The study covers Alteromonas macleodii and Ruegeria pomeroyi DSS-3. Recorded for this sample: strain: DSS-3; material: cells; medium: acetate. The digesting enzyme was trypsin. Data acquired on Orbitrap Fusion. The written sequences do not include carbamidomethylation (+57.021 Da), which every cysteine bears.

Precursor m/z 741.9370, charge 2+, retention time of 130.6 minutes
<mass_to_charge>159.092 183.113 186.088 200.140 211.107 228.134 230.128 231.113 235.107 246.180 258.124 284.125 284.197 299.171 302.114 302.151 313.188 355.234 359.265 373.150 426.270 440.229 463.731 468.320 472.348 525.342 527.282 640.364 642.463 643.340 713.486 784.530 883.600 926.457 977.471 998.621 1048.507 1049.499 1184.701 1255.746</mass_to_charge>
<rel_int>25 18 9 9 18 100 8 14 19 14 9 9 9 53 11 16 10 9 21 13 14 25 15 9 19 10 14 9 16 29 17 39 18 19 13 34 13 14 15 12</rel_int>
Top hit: LNAWDVAAGIIIVK
Conf.: 99%
Molecular formula: C70H115N17O18
Explained intensity: 65%
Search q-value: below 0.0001
Protein match: Inositol-1-monophosphatase (SPO3012, Q5LP40)
Location: 210-223
Organism: Ruegeria pomeroyi
Observed mass: 1481.859 Da
Order not shown by the fragments: L1-N2, G9-I10, V13-K14
Fragment assignments: 159.092 immonium W | 186.088 internal-NA | 200.140 a2 | 211.107 b2-NH3 | 228.134 b2 | 230.128 internal-AW-CO | 246.180 y2 | 258.124 internal-AW | 284.197 internal-GII | 299.171 b3 | 302.114 internal-WD | 313.188 internal-AAGI | 355.234 internal-AGII | 359.265 y3 | 373.150 internal-AWD | 472.348 y4 | 642.463 y6 | 713.486 y7 | 784.530 y8 | 883.600 y9 | 998.621 y10 | 1184.701 y11 | 1255.746 y12